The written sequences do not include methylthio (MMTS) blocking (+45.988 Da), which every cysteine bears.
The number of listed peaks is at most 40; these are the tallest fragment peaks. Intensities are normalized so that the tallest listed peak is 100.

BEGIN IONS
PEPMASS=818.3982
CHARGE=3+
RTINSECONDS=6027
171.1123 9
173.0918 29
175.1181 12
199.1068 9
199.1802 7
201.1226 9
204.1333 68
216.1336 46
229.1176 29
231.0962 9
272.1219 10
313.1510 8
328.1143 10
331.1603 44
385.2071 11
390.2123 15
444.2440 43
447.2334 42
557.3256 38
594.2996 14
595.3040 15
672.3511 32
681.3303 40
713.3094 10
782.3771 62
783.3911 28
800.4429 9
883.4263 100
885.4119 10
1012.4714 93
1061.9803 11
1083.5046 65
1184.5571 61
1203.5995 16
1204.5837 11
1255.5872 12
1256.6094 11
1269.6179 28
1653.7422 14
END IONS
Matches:
1. SKDLIDKPDDAATAETTSFGWGK	99%
Modified residues: none; Monoisotopic mass: 2452.1758 Da; Bond coverage: 17 of 22; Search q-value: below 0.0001; Taxon: Saccharomyces cerevisiae; Neutral mass: 2452.173 Da; Residues the ladder does not order: S1-K2, P8-A11, G22-K23
Explained peaks: 173.0918 (internal-AT), 199.1068 (b2-NH3), 201.1226 (internal-DL-CO), 204.1333 (y2), 216.1336 (b2), 229.1176 (internal-DL), 231.0962 (internal-ET), 313.1510 (b3-H2O), 328.1143 (internal-PDD), 331.1603 (b3), 390.2123 (y3), 444.2440 (b4), 447.2334 (y4), 557.3256 (b5), 594.2996 (y5), 672.3511 (b6), 681.3303 (y6), 782.3771 (y7), 800.4429 (b7), 883.4263 (y8), 1012.4714 (y9), 1083.5046 (y10), 1184.5571 (y11), 1255.5872 (y12), 1269.6179 (b12), 1653.7422 (y16)

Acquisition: The sample originates from Saccharomyces cerevisiae. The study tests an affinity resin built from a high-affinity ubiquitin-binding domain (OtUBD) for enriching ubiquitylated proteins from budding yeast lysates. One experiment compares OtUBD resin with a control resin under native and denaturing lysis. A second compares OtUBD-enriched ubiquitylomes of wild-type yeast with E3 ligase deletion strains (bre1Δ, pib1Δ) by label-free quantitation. Sample conditions: material: whole cell lysate, affinity pulldown eluate; medium: YPD; time: mid-exponential phase. Enzymatic digestion was performed using trypsin. Run on Q Exactive.